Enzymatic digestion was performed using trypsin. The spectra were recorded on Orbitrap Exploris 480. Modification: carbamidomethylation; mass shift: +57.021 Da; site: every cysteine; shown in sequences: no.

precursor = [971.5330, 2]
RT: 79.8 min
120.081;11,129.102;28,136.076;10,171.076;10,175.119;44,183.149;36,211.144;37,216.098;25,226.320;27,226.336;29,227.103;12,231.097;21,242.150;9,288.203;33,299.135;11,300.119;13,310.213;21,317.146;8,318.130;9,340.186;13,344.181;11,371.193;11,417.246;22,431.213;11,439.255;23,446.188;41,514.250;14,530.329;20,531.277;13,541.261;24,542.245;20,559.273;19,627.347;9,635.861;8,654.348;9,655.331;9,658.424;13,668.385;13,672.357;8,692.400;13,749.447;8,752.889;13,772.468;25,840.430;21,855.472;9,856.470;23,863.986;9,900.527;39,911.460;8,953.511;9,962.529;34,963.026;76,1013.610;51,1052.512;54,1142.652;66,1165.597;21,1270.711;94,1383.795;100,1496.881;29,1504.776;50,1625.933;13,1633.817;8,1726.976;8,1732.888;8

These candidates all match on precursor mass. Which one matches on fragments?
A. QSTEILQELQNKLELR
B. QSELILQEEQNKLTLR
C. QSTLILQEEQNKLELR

The peptide is QSTEILQELQNKLELR (A). Match counts for b and y ions: 22 for A, 5 for B and 12 for C.

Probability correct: 99%
What each peak is:
  175.119 y1
  288.203 y2
  417.246 y3
  530.329 y4
  658.424 y5
  772.468 y6
  900.527 y7
  1013.610 y8
  1142.652 y9
  1270.711 y10
  635.861 y10++
  1383.795 y11
  692.400 y11++
  1496.881 y12
  1625.933 y13
  1726.976 y14
  863.986 y14++
  216.098 b2
  317.146 b3
  446.188 b4
  559.273 b5
  672.357 b6
  627.347 y10-NH3++
  855.472 y14-NH3++
  299.135 b3-H2O
  300.119 b3-NH3
  541.261 b5-H2O
  542.245 b5-NH3
  654.348 b6-H2O
  655.331 b6-NH3
  531.277 a5
  962.529 precursor-H2O++
  963.026 precursor-NH3++
  231.097 internal-TE
  242.150 internal-LQ
  318.130 internal-STE
  344.181 internal-TEI
  371.193 internal-LQE
  431.213 internal-STEI